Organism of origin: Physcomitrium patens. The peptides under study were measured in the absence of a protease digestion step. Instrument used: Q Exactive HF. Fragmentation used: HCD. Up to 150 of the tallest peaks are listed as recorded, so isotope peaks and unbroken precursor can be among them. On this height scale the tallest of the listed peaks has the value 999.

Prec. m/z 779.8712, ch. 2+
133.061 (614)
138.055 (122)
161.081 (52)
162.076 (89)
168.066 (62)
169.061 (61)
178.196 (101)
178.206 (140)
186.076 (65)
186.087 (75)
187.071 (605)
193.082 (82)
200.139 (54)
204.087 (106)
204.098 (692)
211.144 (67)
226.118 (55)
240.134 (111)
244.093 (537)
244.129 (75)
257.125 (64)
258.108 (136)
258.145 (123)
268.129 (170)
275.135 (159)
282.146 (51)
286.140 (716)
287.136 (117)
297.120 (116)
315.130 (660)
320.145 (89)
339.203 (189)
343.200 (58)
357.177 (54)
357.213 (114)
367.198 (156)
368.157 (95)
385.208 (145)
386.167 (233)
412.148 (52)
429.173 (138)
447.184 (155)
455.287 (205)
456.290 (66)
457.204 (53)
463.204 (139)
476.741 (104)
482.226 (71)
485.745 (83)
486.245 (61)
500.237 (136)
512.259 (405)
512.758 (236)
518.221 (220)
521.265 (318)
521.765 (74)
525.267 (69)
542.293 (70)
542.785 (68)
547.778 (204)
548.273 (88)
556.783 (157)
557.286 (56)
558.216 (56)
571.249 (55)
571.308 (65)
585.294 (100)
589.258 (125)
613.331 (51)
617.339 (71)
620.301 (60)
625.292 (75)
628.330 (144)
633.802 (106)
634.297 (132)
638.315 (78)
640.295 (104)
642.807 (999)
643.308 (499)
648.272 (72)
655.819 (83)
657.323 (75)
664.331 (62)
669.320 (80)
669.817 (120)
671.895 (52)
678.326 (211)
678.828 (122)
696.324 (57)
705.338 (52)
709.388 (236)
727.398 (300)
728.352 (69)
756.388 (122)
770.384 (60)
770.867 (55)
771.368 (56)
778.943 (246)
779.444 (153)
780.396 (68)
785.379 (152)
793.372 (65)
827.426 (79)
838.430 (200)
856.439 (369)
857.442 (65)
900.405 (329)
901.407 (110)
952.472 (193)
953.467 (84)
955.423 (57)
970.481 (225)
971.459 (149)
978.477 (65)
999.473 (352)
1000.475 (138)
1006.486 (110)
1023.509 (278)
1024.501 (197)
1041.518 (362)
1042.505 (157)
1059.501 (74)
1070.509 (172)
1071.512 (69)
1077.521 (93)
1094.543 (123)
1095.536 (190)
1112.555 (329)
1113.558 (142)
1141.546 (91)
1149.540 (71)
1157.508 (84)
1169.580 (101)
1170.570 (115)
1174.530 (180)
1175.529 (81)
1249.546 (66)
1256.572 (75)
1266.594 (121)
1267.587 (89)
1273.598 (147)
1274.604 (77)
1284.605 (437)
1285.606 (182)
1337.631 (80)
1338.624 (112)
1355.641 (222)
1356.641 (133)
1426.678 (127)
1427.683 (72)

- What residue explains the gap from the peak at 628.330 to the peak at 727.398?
  With a residue mass of 99.068, valine (V) matches the gap of 99.068.

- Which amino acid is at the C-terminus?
  N, that is, asparagine.

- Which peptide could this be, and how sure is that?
  - EGVVDKVENAAGDAAN, secure, 99%

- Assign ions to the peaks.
  133.061: y1
169.061: b2-H2O
186.087: y2-H2O
187.071: b2
204.098: y2
244.093: internal-EN
244.129: internal-DK
257.125: y3-H2O
258.108: y3-NH3
258.145: a3
268.129: b3-H2O
275.135: y3
286.140: b3
297.120: internal-ENA-H2O
315.130: internal-ENA
343.200: internal-VDK
357.213: a4
367.198: b4-H2O
385.208: b4
386.167: internal-ENAA
429.173: y5-H2O
447.184: y5
476.741: b9-H2O(2+)
482.226: b5-H2O
485.745: b9(2+)
486.245: b9(2+) iso1
500.237: b5
512.259: b10-H2O(2+)
512.758: b10-H2O(2+) iso1
518.221: y6
521.265: b10(2+)
521.765: b10(2+) iso1
547.778: b11-H2O(2+)
556.783: b11(2+)
557.286: b11(2+) iso1
571.249: y7-H2O
585.294: b12(2+)
589.258: y7
628.330: b6
633.802: b13-H2O(2+)
634.297: b13-NH3(2+)
642.807: b13(2+)
643.308: b13(2+) iso1
669.320: b14-H2O(2+)
669.817: b14-NH3(2+)
678.326: b14(2+)
678.828: b14(2+) iso1
709.388: b7-H2O
727.398: b7
770.867: precursor-H2O(2+)
771.368: precursor-H2O(2+) iso1
838.430: b8-H2O
856.439: b8
857.442: b8 iso1
952.472: b9-H2O
970.481: b9
1023.509: b10-H2O
1041.518: b10
1059.501: y11
1094.543: b11-H2O
1095.536: b11-NH3
1112.555: b11
1113.558: b11 iso1
1157.508: y12-NH3
1169.580: b12
1174.530: y12
1175.529: y12 iso1
1256.572: y13-NH3
1266.594: b13-H2O
1267.587: b13-H2O iso1
1273.598: y13
1274.604: y13 iso1
1284.605: b13
1285.606: b13 iso1
1337.631: b14-H2O
1338.624: b14-NH3
1355.641: b14
1356.641: b14 iso1
1426.678: b15
1427.683: b15 iso1

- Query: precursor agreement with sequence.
  +0.5 ppm, based on a calculated m/z of 779.8708.